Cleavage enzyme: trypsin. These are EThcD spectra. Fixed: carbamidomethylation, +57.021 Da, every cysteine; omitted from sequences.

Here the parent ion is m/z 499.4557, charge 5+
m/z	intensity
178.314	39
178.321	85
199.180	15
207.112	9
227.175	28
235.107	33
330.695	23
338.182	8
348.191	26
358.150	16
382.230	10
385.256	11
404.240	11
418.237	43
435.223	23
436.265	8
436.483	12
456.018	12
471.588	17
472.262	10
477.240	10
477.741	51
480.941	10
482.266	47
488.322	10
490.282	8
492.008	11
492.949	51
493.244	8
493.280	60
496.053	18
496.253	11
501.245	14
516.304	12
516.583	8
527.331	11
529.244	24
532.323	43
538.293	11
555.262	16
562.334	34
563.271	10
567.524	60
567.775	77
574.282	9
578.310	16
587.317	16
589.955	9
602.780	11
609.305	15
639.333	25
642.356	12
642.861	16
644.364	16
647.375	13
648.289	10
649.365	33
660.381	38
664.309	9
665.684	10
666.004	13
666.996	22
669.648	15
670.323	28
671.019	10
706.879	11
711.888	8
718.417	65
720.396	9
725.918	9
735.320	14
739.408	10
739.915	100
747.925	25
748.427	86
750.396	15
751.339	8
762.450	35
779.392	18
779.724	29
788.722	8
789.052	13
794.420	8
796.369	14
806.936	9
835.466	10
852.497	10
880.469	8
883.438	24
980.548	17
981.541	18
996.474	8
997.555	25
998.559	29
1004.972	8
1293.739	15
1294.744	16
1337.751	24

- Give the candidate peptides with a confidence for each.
  LIPFKDTADHKESLFSYYYR
Reliability: very high, 99%
Lower-ranked matches: nothing close

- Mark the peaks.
  199.180: a(2) | 227.175: b(2) | 338.182: y(2) | 471.588: c(12)^3+ | 488.322: c(4) | 496.053: parent-NH3^5+ | 496.253: parent-NH3^5+ 13C | 501.245: y(3) | 538.293: c(14)^3+ | 578.310: c(10)^2+ | 587.317: c(15)^3+ | 642.356: c(11)^2+ | 642.861: c(11)^2+ 13C | 648.289: z(4) | 664.309: y(4) | 669.648: z(16)^3+ | 670.323: z(10)^2+ | 706.879: c(12)^2+ | 735.320: z(5) | 750.396: c(13)^2+ | 751.339: y(5) | 779.392: c(19)^3+ | 779.724: c(19)^3+ 13C | 788.722: z(19)^3+ | 789.052: z(19)^3+ 13C | 796.369: z(12)^2+ | 806.936: c(14)^2+ | 880.469: c(15)^2+ | 996.474: z(7)+H
Probably mixed in: QGKPVDPLQFLPR, charge 3, m/z 498.95; its peaks: 385.256: y(3) | 532.323: y(4) | 660.381: y(5) | 835.466: b(8)